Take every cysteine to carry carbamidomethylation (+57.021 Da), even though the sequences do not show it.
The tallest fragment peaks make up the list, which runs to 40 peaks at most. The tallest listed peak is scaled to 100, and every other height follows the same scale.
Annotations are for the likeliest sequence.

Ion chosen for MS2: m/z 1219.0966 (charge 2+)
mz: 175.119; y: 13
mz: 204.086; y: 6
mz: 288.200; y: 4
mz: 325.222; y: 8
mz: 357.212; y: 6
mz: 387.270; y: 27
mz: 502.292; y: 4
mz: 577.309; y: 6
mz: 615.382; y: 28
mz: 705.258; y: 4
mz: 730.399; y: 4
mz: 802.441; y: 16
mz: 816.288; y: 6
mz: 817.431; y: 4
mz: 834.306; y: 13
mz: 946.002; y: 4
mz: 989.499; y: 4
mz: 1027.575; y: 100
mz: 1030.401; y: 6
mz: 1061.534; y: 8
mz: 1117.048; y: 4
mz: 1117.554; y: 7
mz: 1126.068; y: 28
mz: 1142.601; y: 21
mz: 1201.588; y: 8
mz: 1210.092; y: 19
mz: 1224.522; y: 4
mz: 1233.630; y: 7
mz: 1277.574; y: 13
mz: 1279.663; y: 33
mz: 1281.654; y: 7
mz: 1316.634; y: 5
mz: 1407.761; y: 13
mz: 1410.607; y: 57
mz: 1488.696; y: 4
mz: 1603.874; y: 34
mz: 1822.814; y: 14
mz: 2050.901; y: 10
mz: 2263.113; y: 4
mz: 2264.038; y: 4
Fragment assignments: 1027.575: y9+; 1410.607: b14+; 1603.874: y14+; 1279.663: y11+; 1126.068: y21++; 615.382: y5+; 387.270: y3+; 1142.601: y10+; 1210.092: p-H2O++; 802.441: y14++; 1822.814: b18+; 834.306: b9+; 1277.574: b13-H2O+; 1407.761: y12+; 175.119: y1+; 2050.901: b20+; 325.222: internal PVK; 1061.534: y20++; 1117.554: y21-NH3++; 577.309: internal PVKHD; 816.288: b9-H2O+; 2263.113: b22+; 1117.048: y21-H2O++; 946.002: y17++; 288.200: y2+; 817.431: y7+; 705.258: b8+; 730.399: y6+; 502.292: y4+; 989.499: y18++
Interpretation: ADEGSSSAEPVKHDPLSDIDVLR
Reliability: confident
Mods: none
Elemental formula: C102H165N29O40
Calculated mass: 2436.1769 Da
Precursor mass error: +0.7 ppm
Bond coverage: 17 of 22
Species: Nasonia vitripennis
Precursor neutral mass: 2436.179 Da

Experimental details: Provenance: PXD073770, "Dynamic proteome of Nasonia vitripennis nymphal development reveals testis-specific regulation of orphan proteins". The sample was taken from Nasonia vitripennis. The sample was digested using trypsin. The instrument used was Q Exactive HF.